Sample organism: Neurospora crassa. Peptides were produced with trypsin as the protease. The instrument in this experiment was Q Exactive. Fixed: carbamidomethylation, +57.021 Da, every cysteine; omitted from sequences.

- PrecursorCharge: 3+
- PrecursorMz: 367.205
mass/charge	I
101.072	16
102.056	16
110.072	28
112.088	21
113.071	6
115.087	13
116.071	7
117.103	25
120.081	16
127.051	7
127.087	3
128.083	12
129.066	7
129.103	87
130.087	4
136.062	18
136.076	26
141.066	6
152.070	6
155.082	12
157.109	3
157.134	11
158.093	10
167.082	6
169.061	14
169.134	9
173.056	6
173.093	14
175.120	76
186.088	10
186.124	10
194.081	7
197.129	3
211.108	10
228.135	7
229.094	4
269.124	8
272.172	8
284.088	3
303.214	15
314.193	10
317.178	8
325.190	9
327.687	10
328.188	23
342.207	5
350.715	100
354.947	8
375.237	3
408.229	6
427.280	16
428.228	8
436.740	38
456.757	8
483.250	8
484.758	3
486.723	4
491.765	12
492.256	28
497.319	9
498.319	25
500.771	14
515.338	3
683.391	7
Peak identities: 175.12 [y(1)]; 515.34 [y(4)]; 350.72 [y(6)^2+]; 408.23 [y(7)^2+]; 436.74 [y(8)^2+]; 500.77 [y(9)^2+]; 228.14 [b(2)]; 157.11 [y(1)-H2O]; 158.09 [y(1)-NH3]; 314.19 [y(2)-NH3]; 427.28 [y(3)-NH3]; 498.32 [y(4)-NH3]; 683.39 [y(6)-NH3]; 428.23 [y(8)-NH3^2+]; 491.77 [y(9)-H2O^2+]; 492.26 [y(9)-NH3^2+]; 211.11 [b(2)-NH3]; 173.06 [internal GD]; 186.09 [internal QG]; 101.07 [immonium Q]; 112.09 [immonium R-NH3]
Top candidate: VQGDGQALRR
ID confidence: 99%
Theoretical neutral mass: 1098.5894 Da | Matched intensity: 46% | From protein: Large ribosomal subunit protein mL49 (img2, Q7S518) | Location: 115-124 | Residues whose order the peaks leave open: G5-Q6, A7-R9